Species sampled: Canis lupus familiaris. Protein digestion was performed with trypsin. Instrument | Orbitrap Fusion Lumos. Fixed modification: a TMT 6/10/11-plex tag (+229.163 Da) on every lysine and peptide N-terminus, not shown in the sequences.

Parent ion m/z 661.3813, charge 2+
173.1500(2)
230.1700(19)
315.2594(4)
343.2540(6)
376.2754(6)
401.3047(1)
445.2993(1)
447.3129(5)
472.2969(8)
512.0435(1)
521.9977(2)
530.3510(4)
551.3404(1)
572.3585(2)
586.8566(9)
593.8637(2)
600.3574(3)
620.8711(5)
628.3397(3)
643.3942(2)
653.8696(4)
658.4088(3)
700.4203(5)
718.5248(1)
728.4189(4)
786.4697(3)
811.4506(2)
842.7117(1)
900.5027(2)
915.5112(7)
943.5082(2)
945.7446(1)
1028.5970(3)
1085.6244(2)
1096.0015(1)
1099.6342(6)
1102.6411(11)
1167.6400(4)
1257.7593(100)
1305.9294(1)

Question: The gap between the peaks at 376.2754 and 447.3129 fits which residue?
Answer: It works out to 71.0375, which fits alanine (A) (residue mass 71.0371).

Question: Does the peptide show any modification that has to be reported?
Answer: Yep: oxidation on M5.

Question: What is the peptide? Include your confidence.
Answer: LEQQM[Oxidation]AK
Probability: 99%
Competing matches: n/a

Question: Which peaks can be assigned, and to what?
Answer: 230.1700 -> tag ion, 315.2594 -> a1, 343.2540 -> b1, 376.2754 -> y1, 447.3129 -> y2, 472.2969 -> b2, 530.3510 -> y3-CH4SO, 572.3585 -> a3, 600.3574 -> b3, 658.4088 -> y4-CH4SO, 700.4203 -> a4, 728.4189 -> b4, 786.4697 -> y5-CH4SO, 811.4506 -> b5-CH4SO, 915.5112 -> y6-CH4SO

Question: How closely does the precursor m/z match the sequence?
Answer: m/z (calc) = 661.3811; error = +0.2 ppm.

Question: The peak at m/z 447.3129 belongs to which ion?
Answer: m/z 447.3129 is labelled y2, which refers to the last 2 residues (AK), charge 1+.

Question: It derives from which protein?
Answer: Coronin (A0A8C0PQ24), residues 516 to 522 (other genes whose proteins hold it: 1).

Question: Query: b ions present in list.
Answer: b1, b2, b3 and b4.